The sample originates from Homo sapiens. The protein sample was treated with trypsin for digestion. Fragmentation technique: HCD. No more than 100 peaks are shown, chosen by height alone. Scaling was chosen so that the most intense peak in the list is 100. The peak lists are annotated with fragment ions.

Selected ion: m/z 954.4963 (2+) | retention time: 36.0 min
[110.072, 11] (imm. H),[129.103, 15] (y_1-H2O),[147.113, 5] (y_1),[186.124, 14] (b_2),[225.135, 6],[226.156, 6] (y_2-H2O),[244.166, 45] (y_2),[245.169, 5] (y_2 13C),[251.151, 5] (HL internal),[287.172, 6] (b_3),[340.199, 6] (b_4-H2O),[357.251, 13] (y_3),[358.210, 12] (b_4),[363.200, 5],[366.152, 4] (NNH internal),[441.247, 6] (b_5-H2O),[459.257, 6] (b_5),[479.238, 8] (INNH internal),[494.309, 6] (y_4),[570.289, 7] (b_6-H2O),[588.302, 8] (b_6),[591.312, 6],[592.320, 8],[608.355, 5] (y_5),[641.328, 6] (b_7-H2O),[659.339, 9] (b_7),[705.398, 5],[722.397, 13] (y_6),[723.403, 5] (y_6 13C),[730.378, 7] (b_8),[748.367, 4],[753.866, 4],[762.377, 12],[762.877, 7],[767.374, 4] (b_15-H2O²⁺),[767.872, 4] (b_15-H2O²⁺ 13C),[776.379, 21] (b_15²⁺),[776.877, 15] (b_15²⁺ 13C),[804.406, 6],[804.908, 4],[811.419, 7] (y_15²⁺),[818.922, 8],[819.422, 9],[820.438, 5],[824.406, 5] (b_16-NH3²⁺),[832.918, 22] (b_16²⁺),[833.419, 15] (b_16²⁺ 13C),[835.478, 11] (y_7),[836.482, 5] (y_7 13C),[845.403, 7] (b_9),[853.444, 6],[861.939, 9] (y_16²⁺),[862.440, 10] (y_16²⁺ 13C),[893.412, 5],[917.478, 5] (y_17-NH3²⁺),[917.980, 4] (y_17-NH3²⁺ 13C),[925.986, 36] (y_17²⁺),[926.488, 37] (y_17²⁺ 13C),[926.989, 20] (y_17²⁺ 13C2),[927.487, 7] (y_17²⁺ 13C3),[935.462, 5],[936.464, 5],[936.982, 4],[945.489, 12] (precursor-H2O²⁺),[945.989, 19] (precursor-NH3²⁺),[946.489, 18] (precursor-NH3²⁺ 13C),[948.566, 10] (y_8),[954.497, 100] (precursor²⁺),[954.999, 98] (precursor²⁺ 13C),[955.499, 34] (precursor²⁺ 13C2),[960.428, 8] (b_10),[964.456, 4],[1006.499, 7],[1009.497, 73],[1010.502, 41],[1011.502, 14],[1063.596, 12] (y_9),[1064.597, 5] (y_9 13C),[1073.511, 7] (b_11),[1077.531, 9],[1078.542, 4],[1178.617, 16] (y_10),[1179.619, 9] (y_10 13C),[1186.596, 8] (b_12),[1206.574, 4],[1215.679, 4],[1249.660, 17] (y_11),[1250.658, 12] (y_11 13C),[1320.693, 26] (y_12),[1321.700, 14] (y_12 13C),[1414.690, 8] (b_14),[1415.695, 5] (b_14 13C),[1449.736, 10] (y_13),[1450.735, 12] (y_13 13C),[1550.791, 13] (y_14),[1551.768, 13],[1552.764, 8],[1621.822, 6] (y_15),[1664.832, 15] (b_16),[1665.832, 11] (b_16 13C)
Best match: GKTATEAADDIINNHLPK
Confidence: 0.99
Also possible: none
Mass error: +1.7 ppm | Explained intensity: 77% | Residues the ladder does not order: none